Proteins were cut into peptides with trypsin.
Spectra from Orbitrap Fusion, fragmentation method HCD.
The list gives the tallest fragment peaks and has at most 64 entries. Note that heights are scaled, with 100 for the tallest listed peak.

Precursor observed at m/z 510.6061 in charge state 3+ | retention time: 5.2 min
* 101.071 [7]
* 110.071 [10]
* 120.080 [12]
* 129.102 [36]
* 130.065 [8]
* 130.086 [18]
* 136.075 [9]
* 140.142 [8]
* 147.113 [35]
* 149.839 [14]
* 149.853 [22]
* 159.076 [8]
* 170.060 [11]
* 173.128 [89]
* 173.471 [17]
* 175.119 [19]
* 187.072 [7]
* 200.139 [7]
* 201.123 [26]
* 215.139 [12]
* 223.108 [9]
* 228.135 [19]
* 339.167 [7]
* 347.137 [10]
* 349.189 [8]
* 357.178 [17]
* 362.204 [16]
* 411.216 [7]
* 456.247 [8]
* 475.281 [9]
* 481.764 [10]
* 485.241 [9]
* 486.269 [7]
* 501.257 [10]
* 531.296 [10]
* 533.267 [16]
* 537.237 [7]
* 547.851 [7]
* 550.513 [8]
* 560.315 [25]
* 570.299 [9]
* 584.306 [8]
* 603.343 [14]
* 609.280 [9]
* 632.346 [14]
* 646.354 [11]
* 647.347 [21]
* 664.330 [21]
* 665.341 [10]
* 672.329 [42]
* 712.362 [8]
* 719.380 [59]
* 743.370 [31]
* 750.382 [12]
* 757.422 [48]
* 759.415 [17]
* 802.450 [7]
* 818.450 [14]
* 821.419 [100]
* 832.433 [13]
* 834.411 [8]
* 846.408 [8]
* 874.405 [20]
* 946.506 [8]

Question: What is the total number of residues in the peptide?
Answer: 12 residues.

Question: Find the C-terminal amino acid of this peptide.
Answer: That is arginine (R).

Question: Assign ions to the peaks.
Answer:
mz,ion
101.071,Imm-Q
175.119,y1
200.139,a2
228.135,b2
339.167,b3-H2O
357.178,b3
456.247,b4
531.296,y3
584.306,b5
632.346,y4
712.362,b6
719.380,y5
818.450,y6
946.506,y7

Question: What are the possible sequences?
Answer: VQEVQQVSTNK[+114.0429]R (0.99)

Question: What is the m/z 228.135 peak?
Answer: Identity of m/z 228.135: b2 - the first 2 residues (VQ), charge 1+.

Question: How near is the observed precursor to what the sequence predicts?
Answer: Calculated m/z: 510.6059; error: +0.5 ppm.

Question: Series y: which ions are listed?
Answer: y1, y3, y4, y5, y6 and y7.